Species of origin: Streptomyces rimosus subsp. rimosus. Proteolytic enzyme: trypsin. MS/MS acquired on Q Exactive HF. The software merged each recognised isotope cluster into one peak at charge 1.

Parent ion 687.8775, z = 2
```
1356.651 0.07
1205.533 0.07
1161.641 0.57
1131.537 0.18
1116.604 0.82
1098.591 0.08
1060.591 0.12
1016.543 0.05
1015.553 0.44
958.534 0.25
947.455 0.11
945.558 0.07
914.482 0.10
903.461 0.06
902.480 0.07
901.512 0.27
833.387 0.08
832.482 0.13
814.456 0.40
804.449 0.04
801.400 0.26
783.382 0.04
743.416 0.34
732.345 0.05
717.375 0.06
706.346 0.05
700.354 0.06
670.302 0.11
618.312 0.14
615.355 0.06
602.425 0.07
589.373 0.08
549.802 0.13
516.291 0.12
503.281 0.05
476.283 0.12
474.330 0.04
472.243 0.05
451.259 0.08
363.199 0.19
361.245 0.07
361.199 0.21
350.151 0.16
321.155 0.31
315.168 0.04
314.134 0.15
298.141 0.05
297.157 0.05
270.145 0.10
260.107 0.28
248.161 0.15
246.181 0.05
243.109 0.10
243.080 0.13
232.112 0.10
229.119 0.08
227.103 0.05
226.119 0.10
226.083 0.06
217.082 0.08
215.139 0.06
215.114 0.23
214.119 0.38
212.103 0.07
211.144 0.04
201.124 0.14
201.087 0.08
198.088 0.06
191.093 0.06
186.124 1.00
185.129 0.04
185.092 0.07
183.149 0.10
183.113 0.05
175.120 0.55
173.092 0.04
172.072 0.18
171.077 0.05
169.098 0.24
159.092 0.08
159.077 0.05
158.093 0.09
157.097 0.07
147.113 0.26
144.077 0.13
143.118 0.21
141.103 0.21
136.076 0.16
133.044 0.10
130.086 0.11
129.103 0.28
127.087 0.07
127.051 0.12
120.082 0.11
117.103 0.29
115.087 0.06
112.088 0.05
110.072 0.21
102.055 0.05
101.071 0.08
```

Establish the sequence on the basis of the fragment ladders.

Neutral mass 1373.740 Da (precursor m/z 687.8775, 2+).

Reading from the C-terminal end, the y series starts at water plus a proton (19.018):
y1 147.113: +128.095 = K
y2 248.161: +101.048 = T
y3 361.245: +113.084 = L/I
y4 474.330: +113.085 = L/I
y5 602.425: +128.095 = K
y7 832.482: +230.057 = perhaps D + D
y8 945.558: +113.076 = L/I
y9 1060.591: +115.033 = D
y10 1161.641: +101.050 = T
Intact peptide (MH+) less the final y ion: 213.11 = possibly G + R, or N + V (order not shown)

b series, N-terminal end first, starting from the mass of a proton (1.007):
b2 214.119: +213.112 = possibly G + R, or N + V (order not shown)
b3 315.168: +101.049 = T

From these steps alone: [213.112]TDL[230.057]KLLTK. Each L may be isoleucine.

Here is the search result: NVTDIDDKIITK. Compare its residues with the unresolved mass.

The gap of 213.112 is NV, calculated 213.111.
The gap of 230.057 is DD, calculated 230.054.
Its calculated mass is 1373.740 Da, and the precursor gives 1373.740.

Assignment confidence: 0.99
Annotated peaks:
129.103	y1-H2O
130.086	y1-NH3
147.113	y1
186.124	a2
214.119	b2
248.161	y2
297.157	b3-H2O
298.141	b3-NH3
315.168	b3
361.245	y3
472.243	internal-IDDK
474.330	y4
602.425	y5
832.482	y7
945.558	y8
1060.591	y9
1161.641	y10